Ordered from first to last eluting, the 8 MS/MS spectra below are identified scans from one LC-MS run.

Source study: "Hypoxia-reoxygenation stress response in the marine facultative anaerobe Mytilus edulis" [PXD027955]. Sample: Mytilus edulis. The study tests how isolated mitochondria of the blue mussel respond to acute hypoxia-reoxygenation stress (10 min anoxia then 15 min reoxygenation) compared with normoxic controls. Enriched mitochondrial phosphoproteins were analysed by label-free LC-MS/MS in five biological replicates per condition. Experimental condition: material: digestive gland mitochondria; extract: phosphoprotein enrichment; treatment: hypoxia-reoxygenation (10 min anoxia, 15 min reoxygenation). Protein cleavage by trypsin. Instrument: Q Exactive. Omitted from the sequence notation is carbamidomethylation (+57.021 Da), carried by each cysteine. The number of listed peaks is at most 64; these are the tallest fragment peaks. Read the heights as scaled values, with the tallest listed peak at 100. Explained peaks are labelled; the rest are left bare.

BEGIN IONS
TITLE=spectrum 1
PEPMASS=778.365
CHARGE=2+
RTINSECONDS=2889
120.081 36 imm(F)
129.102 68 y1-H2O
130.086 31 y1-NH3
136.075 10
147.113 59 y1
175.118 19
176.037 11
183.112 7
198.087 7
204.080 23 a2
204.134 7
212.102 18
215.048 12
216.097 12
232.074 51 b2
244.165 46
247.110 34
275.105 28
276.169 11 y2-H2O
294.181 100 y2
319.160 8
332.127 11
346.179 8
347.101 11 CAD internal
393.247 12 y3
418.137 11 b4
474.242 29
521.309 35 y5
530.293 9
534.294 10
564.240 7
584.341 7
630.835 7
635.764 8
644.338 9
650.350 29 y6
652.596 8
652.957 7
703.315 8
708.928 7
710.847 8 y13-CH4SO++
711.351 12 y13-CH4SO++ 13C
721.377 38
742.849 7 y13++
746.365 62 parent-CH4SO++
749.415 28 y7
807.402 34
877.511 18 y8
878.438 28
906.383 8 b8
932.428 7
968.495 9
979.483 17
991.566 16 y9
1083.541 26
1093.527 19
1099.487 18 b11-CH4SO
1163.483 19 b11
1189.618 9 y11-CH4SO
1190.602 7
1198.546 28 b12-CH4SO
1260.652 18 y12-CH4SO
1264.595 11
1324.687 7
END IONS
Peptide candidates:
  ACADM(+15.99)NKVEGAVFK, 99%
Modifications: oxidation on M5; Monoisotopic mass: 1554.7170 Da; Species: Mytilus edulis

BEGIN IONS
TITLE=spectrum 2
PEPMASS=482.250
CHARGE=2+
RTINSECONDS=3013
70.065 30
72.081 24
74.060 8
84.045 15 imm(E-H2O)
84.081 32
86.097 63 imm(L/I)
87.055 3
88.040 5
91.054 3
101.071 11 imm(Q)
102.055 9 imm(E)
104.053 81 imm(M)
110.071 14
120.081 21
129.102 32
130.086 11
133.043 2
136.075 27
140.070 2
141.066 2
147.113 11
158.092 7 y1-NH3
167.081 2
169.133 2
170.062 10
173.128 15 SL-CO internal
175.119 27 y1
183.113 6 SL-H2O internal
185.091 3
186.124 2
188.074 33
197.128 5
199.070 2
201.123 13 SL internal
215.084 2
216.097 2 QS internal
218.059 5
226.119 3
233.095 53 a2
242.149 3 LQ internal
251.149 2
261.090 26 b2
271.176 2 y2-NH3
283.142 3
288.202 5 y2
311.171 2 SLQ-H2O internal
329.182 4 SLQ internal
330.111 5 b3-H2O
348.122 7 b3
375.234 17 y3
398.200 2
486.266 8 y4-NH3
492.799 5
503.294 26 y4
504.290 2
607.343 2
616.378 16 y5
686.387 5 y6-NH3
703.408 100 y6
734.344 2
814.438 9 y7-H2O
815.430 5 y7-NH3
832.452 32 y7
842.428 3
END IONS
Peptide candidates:
  MESLQSIR, 99%
Modifications: none; Monoisotopic mass: 962.4855 Da

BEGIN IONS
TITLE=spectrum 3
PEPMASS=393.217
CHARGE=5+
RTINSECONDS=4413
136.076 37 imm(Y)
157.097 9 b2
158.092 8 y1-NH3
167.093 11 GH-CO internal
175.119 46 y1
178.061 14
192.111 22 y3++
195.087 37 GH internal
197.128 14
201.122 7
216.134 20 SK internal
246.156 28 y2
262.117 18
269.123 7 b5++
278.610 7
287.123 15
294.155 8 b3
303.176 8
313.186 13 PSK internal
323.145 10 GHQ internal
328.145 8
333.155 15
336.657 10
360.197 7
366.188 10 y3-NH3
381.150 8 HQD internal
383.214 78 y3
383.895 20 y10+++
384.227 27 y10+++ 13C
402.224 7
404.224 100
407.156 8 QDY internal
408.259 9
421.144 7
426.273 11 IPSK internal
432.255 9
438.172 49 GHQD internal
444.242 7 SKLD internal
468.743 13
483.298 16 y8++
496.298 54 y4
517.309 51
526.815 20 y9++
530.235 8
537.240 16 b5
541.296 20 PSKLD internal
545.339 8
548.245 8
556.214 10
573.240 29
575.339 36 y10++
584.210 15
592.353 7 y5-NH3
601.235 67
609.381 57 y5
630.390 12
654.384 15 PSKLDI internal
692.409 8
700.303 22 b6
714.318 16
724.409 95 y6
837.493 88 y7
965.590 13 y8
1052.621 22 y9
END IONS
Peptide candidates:
  VGHQDYIPSKLDILHAR, 99%
Modifications: none; Monoisotopic mass: 1961.0483 Da; Species: Mytilus edulis

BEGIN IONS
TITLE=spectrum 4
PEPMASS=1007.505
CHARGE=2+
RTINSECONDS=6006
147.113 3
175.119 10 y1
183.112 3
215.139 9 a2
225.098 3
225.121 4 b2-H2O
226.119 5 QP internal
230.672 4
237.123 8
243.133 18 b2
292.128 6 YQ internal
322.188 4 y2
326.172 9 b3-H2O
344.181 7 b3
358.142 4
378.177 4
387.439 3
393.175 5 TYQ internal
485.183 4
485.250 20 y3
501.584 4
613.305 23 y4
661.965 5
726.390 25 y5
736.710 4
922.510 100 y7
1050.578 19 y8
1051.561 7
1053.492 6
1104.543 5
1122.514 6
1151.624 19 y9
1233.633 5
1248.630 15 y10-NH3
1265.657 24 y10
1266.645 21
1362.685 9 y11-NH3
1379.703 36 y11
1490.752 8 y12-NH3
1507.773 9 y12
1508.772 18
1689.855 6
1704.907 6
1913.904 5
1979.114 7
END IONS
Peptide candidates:
  LETYQNNTQPVLQYFR, 99%
Modifications: none; Monoisotopic mass: 2012.9956 Da; Species: Mytilus edulis

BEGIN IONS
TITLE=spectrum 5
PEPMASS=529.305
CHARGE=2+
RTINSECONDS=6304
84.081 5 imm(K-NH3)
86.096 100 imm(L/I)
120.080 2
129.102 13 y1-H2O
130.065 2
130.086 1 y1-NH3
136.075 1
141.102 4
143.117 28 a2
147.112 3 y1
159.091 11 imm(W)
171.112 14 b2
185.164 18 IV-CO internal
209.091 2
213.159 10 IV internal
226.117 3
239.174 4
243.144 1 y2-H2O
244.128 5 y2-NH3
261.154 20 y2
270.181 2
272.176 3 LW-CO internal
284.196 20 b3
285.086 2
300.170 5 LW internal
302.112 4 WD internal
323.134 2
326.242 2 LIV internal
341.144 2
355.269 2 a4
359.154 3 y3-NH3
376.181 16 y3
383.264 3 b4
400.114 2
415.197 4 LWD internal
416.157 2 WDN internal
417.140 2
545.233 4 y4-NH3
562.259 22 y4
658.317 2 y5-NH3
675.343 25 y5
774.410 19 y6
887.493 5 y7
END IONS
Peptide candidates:
  GLIVLWDNK, 99%
Modifications: none; Monoisotopic mass: 1056.5968 Da

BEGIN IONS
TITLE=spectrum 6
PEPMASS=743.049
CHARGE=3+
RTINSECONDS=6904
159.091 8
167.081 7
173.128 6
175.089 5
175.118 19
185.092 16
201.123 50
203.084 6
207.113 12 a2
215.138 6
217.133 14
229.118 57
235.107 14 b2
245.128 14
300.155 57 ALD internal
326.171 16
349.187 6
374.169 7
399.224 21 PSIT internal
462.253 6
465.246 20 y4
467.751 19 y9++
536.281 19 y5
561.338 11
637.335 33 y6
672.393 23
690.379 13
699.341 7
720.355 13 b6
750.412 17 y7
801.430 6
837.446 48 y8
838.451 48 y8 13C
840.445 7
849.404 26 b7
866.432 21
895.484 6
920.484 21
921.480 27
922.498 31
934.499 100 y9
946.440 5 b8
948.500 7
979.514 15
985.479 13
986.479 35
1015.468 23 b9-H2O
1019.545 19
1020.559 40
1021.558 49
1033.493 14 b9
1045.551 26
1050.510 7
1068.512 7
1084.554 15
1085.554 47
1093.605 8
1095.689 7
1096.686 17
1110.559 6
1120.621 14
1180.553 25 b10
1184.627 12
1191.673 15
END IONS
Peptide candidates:
  YALDKEEPSFLPSITAGFNK, 99%
Modifications: none; Monoisotopic mass: 2226.1208 Da; Species: Mytilus edulis

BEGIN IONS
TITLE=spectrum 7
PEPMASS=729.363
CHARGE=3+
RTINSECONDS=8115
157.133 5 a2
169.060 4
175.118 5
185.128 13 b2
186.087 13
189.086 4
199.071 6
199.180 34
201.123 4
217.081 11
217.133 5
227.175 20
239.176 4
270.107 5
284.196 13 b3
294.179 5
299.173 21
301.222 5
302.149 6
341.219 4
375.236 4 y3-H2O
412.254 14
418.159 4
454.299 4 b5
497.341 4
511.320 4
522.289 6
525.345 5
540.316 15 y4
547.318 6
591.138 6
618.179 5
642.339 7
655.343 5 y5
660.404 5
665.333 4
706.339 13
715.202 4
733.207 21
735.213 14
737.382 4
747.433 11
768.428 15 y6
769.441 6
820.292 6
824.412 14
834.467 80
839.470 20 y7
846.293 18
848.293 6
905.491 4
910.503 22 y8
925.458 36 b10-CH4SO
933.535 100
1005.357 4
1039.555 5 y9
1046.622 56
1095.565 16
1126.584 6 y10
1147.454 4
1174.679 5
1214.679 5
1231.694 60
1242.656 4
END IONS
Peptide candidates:
  IAVVAM(+15.99)DGSEASEAALDFFVK, 90%
Modifications: oxidation on M6; Monoisotopic mass: 2185.0613 Da; Species: Mytilus edulis

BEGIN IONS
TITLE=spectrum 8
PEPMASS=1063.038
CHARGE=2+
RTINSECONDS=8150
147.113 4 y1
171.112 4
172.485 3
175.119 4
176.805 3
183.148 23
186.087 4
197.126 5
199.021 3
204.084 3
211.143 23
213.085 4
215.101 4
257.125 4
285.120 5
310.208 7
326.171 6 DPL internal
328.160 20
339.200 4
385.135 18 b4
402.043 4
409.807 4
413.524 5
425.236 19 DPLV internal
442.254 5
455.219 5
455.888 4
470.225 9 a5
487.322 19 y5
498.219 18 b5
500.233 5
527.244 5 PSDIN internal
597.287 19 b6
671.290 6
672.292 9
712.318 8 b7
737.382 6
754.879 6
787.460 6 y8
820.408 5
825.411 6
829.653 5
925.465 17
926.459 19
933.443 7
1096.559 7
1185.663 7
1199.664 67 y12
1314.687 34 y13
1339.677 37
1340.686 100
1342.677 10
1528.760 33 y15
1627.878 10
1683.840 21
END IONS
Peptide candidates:
  GDDPLVDVDPSDINSVAGVLK, 90%
Modifications: none; Monoisotopic mass: 2124.0586 Da; Species: Mytilus edulis